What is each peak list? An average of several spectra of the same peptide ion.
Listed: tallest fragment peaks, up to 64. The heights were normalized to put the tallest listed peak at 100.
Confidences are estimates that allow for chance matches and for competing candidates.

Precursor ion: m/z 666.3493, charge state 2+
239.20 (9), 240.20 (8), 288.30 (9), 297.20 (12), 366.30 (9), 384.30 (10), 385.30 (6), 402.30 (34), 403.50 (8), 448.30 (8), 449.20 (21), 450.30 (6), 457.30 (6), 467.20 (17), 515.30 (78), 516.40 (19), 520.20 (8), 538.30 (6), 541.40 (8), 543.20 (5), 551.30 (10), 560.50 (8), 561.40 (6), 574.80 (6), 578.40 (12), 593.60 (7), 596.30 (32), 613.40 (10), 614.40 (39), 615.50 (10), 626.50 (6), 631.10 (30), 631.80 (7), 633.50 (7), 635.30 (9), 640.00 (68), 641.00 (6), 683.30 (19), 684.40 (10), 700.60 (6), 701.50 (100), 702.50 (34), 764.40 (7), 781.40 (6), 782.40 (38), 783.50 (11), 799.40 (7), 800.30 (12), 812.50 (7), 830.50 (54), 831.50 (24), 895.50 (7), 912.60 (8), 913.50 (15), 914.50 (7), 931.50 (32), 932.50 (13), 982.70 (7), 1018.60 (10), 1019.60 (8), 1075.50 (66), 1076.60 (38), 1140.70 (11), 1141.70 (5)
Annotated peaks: 288.30 (y2+ +LR) | 402.30 (y3+ +N) | 515.30 (y4+ +L) | 614.40 (y5+ +V) | 701.50 (y6+ +S) | 830.50 (y7+ +E) | 931.50 (y8+ +T) | 1018.60 (y9+ +S) | 1075.50 (y10+ +G) | 538.30 (y10++) | 596.30 (y5-H2O+) | 812.50 (y7-H2O+) | 239.20 (b2-H2O+) | 297.20 (b3-NH3+) | 799.40 (b8-H2O+) | 800.30 (b8-NH3+) | 913.50 (y8-H2O+ or b9-NH3+) | 516.40 (y4+ M+1) | 615.50 (y5+ M+1) | 702.50 (y6+ M+1) | 831.50 (y7+ M+1) | 932.50 (y8+ M+1) | 1019.60 (y9+ M+1) | 1076.60 (y10+ M+1)
Assignment: QQGSTESVLNLR (secure, 99%)
Mods: none
Molecular formula: C54H94N18O21
Calculated mass: 1330.6841 Da
Share of listed intensity explained: 60%
Cleavages seen: 9 of 11

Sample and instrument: The sample comes from Escherichia coli. Method used for fragmentation: CID. Fragment m/z values are accurate only to about 0.5.